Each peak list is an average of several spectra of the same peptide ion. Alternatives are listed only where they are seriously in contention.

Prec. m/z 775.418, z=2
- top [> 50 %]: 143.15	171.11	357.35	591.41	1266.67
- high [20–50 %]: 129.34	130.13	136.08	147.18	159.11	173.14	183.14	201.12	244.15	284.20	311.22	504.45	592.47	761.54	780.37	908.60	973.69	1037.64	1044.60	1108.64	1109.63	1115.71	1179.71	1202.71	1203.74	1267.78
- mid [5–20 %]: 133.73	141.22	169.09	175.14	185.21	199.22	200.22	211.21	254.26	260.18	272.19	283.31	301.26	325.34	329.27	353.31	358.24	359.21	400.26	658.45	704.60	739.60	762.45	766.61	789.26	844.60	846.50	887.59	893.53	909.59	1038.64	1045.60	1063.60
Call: AVISAAEM[Oxidation]GISFPLK [99%]
Mods: oxidation on M8; Elemental formula: C70H116N16O21S; Bonds covered: 13 of 14
What each peak is:
143.15 → a2
147.18 → y1
171.11 → b2
260.18 → y2
284.20 → b3
353.31 → b4-H2O
357.35 → y3
358.24 → y3 iso1
504.45 → y4
591.41 → y5
592.47 → y5 iso1
704.60 → y6
761.54 → y7
762.45 → y7 iso1
766.61 → precursor-H2O(2+)
846.50 → b9
908.60 → y8
909.59 → y8 iso1
1037.64 → y9
1038.64 → y9 iso1
1108.64 → y10
1109.63 → y10 iso1
1179.71 → y11
1266.67 → y12
1267.78 → y12 iso1

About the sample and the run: The material is from Zea mays. Precursors were fragmented using HCD. Fragment masses are of low resolution, good to about 0.5 m/z.